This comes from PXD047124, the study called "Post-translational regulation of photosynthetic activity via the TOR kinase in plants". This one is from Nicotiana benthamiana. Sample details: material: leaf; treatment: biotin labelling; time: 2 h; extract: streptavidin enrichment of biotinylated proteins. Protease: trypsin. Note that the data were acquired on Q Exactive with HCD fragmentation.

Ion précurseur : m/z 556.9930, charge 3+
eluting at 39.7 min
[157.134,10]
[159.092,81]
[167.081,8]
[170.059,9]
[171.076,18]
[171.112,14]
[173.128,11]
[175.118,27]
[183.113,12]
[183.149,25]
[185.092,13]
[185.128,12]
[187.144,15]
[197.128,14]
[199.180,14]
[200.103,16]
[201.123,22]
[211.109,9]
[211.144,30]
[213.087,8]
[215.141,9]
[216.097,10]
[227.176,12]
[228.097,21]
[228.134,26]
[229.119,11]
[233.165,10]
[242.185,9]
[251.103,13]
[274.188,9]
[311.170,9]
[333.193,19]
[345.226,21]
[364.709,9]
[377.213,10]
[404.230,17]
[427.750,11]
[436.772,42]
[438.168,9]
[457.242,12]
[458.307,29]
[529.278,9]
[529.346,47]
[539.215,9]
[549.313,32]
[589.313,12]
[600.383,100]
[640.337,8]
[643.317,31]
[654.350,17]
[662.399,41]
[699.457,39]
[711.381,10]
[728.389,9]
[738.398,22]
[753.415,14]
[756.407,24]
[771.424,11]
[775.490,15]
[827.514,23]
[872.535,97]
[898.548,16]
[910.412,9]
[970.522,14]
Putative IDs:
  LGGETLTVAQVAAIAVR (prob. 0.99)
Formula: C73H129N21O23
Precursor mass error: +0.1 ppm
Intensity explained: 31%
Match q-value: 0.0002
Neutral mass: 1667.957 Da
Marked peaks: b2 at 171.112 | y1 at 175.118 | b3 at 228.134 | y2 at 274.188 | y3 at 345.226 | y4 at 458.307 | y5 at 529.346 | y6 at 600.383 | b7-H2O at 654.350 | y7 at 699.457 | b8-H2O at 753.415 | b8 at 771.424 | y8 at 827.514 | y9 at 898.548 | b10 at 970.522